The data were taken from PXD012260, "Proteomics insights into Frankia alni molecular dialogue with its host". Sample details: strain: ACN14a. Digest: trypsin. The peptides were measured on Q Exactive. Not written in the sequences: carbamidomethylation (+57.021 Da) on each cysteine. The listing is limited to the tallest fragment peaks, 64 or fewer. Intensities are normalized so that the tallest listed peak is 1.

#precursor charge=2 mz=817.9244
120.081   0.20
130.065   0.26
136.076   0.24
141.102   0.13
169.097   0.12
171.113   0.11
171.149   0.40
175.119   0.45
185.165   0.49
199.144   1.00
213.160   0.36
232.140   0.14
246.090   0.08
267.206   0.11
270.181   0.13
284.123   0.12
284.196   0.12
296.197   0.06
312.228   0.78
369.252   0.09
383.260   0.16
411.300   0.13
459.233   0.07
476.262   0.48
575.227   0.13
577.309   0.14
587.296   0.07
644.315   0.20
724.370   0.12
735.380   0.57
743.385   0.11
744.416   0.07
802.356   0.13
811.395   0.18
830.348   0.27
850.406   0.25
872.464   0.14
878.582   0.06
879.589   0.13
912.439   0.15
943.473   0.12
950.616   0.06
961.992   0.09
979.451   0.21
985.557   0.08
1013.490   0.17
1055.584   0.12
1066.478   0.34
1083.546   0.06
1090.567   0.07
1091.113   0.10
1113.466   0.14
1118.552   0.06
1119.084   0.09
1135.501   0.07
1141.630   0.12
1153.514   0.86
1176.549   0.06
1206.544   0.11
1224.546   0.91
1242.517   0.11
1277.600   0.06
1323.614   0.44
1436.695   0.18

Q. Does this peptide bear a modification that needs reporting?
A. No modifications to list.

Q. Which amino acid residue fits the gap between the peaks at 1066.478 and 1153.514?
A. Measured gap 87.036 versus residue mass 87.032: a match to serine (S).

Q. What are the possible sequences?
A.
#1 VVIVASSEDGTTPFGR, 0.99

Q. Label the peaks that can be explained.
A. 199.144 -> b2 | 1224.546 -> y12 | 1153.514 -> y11 | 312.228 -> b3 | 735.380 -> y7 | 185.165 -> internal-VI-CO | 476.262 -> y4 | 175.119 -> y1 | 1323.614 -> y13 | 171.149 -> a2 | 213.160 -> internal-VI | 1066.478 -> y10 | 850.406 -> y8 | 979.451 -> y9 | 120.081 -> imm F | 1436.695 -> y14 | 232.140 -> y2 | 577.309 -> y5 | 411.300 -> b4 | 284.196 -> internal-IVA | 171.113 -> internal-VA | 1206.544 -> y12-H2O | 1135.501 -> y11-H2O | 459.233 -> y4-NH3

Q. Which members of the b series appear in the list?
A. b2, b3 and b4.

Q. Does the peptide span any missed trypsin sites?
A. Missed sites: 0.

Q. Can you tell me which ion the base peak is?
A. The identity of the m/z 199.144 peak is b2: the first 2 residues (VV), charge 1+.

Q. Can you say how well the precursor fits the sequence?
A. The calculated m/z is 817.9229, so the error is +1.9 ppm.